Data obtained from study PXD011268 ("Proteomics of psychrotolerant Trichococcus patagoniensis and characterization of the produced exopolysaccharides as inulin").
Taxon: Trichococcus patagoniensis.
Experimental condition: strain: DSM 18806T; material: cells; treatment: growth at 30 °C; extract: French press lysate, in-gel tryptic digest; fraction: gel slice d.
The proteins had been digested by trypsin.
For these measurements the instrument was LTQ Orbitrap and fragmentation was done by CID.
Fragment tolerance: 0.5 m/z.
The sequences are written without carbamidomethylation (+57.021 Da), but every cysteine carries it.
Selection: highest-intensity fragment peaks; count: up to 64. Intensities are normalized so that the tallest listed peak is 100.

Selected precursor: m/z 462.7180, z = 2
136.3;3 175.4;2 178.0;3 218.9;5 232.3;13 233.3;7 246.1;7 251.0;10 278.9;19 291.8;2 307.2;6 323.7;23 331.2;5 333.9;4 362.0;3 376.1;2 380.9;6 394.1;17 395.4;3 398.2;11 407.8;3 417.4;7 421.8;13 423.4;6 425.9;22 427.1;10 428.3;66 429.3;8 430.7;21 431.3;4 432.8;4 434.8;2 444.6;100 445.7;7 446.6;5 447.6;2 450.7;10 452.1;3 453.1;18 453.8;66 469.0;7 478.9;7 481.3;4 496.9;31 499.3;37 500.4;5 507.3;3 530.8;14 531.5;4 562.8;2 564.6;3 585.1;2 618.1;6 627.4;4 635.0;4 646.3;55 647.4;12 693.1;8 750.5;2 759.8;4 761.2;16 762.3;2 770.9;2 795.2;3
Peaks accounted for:
331.2  y3
428.3  y4
499.3  y5
646.3  y6
323.7  y6^2+
761.2  y7
278.9  b2
425.9  b3
496.9  b4
693.1  b6
251.0  a2
398.2  a3
453.8  parent-H2O^2+
429.3  y4 iso1
500.4  y5 iso1
647.4  y6 iso1
762.3  y7 iso1
Assignment: YDM(+15.99)APVGR (prob. 0.99)
Modifications: oxidation on M3
Formula: C39H61N11O13S
Theoretical neutral mass: 923.4171 Da
Precursor error: +4.7 ppm
Intensity explained: 52%
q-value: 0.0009
From protein: DNA-directed RNA polymerase subunit beta (rpoB, A0A2T5IJE2)
Location: 270-277
Neutral mass: 923.421 Da
Order not fixed by the main ion series: G7-R8